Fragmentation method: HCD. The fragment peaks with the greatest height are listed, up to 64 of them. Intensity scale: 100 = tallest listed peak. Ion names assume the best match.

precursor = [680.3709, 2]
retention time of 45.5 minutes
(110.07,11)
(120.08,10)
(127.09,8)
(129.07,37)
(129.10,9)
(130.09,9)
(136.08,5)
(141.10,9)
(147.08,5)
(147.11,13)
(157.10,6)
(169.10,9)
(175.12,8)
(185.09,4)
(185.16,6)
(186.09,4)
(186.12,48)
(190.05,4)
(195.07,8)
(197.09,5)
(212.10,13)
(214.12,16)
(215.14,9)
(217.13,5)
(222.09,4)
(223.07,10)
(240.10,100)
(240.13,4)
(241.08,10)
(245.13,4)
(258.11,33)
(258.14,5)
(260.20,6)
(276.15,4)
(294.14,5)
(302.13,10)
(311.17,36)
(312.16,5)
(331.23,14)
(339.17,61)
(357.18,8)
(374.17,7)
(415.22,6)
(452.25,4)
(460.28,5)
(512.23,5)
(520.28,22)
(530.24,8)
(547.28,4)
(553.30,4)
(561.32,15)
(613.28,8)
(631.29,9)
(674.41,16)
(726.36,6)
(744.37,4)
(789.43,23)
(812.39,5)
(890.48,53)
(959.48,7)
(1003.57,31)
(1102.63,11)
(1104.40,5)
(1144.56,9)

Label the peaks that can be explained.
y1 147.11, y2 260.20, y3 331.23, y4 460.28, y5 561.32, y6 674.41, y7 789.43, y8 890.48, y9 1003.57, y10 1102.63, b2 258.11, b3 357.18, y1-18 129.10, y1-17 130.09, b2-18 240.10, b2-17 241.08, b3-18 339.17, b4-18 452.25, b5-18 553.30, int. LT 215.14, int. TEA 302.13, int. ITEA 415.22

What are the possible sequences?
1) EQVLTDITEAIK - 99%

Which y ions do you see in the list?
y1, y2, y3, y4, y5, y6, y7, y8, y9 and y10.

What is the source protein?
Serine/threonine-protein kinase DCLK2 (DCLK2, Q8N568), residues 225 to 236; it is shared, with other genes numbering 1.

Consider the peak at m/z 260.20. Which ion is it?
m/z 260.20 is due to y2, that is, the last 2 residues (IK), charge 1+.

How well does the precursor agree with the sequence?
-1.5 ppm, based on a calculated m/z of 680.3719.